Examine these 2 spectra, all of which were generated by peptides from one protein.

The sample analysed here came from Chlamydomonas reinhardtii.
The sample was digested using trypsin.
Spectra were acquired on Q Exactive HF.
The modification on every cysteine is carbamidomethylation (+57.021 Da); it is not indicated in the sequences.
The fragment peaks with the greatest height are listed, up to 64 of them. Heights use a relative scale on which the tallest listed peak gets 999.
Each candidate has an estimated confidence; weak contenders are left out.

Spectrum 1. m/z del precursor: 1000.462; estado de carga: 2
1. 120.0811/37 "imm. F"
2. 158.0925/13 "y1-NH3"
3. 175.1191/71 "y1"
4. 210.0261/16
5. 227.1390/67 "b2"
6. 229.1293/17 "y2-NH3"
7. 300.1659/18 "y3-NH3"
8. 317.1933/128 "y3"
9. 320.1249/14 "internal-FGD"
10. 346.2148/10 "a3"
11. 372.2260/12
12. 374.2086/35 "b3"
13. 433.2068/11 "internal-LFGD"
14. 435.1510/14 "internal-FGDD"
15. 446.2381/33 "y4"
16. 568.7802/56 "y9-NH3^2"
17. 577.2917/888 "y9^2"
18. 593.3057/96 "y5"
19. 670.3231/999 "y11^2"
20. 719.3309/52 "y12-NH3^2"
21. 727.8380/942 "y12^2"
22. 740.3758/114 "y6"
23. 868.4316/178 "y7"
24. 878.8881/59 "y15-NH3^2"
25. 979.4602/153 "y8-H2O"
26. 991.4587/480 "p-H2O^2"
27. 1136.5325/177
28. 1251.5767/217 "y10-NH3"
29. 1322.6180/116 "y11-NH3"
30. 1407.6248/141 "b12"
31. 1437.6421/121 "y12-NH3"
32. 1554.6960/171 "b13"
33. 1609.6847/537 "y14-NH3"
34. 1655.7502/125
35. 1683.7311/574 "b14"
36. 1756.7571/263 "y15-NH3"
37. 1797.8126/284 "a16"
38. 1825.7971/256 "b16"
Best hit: [Acetyl]-ALFGDDADREQFFEAAR
Conf.: secure

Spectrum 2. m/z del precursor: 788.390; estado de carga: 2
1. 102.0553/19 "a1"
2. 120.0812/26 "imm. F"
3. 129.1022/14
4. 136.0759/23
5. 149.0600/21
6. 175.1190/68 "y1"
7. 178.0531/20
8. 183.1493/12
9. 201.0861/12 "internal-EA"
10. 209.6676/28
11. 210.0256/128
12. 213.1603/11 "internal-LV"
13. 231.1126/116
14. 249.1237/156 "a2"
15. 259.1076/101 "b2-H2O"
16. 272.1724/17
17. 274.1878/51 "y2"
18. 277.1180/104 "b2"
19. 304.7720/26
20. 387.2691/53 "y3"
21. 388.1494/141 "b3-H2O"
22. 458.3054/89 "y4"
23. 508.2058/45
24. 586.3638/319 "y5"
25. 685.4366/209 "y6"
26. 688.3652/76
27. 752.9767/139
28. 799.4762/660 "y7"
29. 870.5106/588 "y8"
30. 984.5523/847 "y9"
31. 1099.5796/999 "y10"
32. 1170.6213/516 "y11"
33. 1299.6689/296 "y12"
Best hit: EFEADNANVQALVR
Conf.: secure

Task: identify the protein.
Uncharacterized protein (CHLRE_12g534600v5, A8IVN6).

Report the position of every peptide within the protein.
ALFGDDADREQFFEAAR (2-18), EFEADNANVQALVR (24-37).

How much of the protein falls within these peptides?
15% of the protein: 31 of 201 residues.